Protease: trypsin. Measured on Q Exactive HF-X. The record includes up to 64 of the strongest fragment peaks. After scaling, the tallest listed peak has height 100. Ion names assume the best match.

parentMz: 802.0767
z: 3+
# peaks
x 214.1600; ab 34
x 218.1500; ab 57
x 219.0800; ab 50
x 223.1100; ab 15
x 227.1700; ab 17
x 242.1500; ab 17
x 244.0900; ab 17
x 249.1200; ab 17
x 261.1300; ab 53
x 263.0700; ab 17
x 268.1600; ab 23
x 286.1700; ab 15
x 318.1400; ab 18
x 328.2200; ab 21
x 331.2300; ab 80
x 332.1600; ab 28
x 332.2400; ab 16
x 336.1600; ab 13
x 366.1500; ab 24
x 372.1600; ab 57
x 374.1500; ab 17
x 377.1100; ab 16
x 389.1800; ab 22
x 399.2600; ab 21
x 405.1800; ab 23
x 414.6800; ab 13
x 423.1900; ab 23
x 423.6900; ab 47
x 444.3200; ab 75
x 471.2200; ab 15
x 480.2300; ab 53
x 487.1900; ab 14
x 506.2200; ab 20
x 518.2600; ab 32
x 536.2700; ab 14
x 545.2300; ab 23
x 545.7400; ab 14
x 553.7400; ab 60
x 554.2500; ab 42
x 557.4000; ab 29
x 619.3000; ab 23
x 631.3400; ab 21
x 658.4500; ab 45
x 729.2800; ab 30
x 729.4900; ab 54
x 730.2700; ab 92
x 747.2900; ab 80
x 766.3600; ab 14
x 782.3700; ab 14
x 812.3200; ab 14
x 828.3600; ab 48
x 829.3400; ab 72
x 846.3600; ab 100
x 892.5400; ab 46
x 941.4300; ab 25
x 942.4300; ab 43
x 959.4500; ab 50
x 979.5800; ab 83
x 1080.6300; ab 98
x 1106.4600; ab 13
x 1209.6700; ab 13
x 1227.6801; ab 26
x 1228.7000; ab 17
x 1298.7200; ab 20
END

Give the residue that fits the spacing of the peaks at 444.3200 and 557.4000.
A difference of 113.0800 is observed; it matches leucine or isoleucine (L/I), residue mass 113.0841.

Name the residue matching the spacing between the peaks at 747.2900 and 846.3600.
The step is 99.0700; valine (V) has residue mass 99.0684 and matches it.

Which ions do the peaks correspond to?
| m/z | ion |
|---|---|
| 218.1500 | y2 |
| 331.2300 | y3 |
| 444.3200 | y4 |
| 557.4000 | y5 |
| 658.4500 | y6 |
| 729.4900 | y7 |
| 892.5400 | y8 |
| 979.5800 | y9 |
| 1080.6300 | y10 |
| 1227.6801 | y11 |
| 1298.7200 | y12 |
| 242.1500 | b2 |
| 389.1800 | b3 |
| 747.2900 | b6 |
| 846.3600 | b7 |
| 959.4500 | b8 |
| 1209.6700 | y11-H2O |
| 372.1600 | b3-NH3 |
| 487.1900 | b4-NH3 |
| 729.2800 | b6-H2O |
| 730.2700 | b6-NH3 |
| 782.3700 | b7-CH4SO |
| 828.3600 | b7-H2O |
| 829.3400 | b7-NH3 |
| 941.4300 | b8-H2O |
| 942.4300 | b8-NH3 |
| 219.0800 | int. M(ox)A |
| 244.0900 | int. NE |
| 263.0700 | int. M(ox)D |
| 328.2200 | int. TII |
| 332.1600 | int. LM(ox)A |
| 366.1500 | int. M(ox)AF |
| 377.1100 | int. M(ox)DN |
| 399.2600 | int. ATII |

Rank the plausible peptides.
- QLM(ox)DNEVLM(ox)AFTSYATIILAK (confidence 99%)

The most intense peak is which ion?
You are looking at b7 at m/z 846.3600, which corresponds to the first 7 residues (QLMDNEV), charge 1+.

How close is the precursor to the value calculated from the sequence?
With a calculated m/z of 802.0761, the error comes to +0.7 ppm.

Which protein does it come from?
Microsomal glutathione S-transferase 1 (Mgst1, P08011), residues 6 to 26.

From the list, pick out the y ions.
y2, y3, y4, y5, y6, y7, y8, y9, y10, y11 and y12.